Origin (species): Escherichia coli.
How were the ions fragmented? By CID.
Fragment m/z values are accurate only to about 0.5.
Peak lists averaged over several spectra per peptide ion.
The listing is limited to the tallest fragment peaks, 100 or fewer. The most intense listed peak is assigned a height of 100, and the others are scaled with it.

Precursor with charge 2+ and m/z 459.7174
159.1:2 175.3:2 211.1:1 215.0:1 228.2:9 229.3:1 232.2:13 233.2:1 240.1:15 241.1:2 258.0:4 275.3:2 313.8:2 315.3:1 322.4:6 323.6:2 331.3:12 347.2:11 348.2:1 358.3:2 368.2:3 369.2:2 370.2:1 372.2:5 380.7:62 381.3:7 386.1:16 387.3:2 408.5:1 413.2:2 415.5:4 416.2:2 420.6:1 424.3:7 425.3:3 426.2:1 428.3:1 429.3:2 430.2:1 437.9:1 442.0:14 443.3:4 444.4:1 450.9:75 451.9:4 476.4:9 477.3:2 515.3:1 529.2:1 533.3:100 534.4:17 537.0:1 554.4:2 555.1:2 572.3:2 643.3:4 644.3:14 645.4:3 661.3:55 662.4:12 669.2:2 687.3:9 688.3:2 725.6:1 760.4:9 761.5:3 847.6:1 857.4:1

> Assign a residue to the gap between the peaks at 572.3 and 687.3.
Peak-to-peak difference 115.0; matches aspartate (D), residue mass 115.0.

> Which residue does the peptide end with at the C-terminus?
R, arginine.

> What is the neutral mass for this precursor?
Neutral mass: 917.420 Da; formula: (m/z − 1.00728) × 2.

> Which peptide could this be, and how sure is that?
ASVQGEDGR
ID confidence: 99%

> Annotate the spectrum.
232.2: y2 | 347.2: y3 | 476.4: y4 | 533.3: y5 | 661.3: y6 | 331.3: y6^2+ | 760.4: y7 | 380.7: y7^2+ | 424.3: y8^2+ | 386.1: b4 | 443.3: b5 | 572.3: b6 | 687.3: b7 | 643.3: y6-18 | 644.3: y6-17 | 240.1: b3-18 | 368.2: b4-18 | 450.9: p-18^2+ | 387.3: b4 13C | 444.4: b5 13C | 477.3: y4 13C | 534.4: y5 13C | 645.4: y6-17 13C | 662.4: y6 13C | 688.3: b7 13C | 761.5: y7 13C

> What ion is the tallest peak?
m/z 533.3 is y5: the last 5 residues (GEDGR), charge 1+.